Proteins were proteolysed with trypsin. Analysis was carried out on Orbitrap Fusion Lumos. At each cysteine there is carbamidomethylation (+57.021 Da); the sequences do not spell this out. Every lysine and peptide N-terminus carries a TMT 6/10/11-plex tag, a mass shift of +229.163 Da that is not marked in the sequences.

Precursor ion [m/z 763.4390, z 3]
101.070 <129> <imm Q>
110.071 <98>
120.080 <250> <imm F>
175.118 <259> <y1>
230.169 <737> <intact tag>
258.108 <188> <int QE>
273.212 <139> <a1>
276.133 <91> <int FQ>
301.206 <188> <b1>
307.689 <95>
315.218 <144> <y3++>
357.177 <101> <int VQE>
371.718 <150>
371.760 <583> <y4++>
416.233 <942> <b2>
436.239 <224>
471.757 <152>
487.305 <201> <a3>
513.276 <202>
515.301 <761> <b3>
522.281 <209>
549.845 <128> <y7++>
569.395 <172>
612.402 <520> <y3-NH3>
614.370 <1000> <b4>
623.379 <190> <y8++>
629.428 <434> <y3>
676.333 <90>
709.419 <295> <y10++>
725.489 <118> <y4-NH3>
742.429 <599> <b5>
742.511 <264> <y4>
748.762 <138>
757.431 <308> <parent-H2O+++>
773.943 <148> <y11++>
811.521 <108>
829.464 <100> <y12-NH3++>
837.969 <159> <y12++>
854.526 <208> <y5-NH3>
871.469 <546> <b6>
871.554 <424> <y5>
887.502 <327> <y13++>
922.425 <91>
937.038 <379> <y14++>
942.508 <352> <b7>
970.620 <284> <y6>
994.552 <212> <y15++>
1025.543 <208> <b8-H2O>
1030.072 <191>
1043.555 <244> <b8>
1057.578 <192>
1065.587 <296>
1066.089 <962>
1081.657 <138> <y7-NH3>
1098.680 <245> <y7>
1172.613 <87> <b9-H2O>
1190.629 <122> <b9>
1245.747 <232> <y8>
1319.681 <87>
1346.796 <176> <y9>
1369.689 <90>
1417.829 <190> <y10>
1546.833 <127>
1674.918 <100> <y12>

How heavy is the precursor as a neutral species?
It comes to 2287.295 Da, via (m/z − 1.00728) × 3.

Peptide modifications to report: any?
Modifications to report: none.

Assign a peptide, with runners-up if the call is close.
ADVVQEATFQVELPKR
How sure: 99%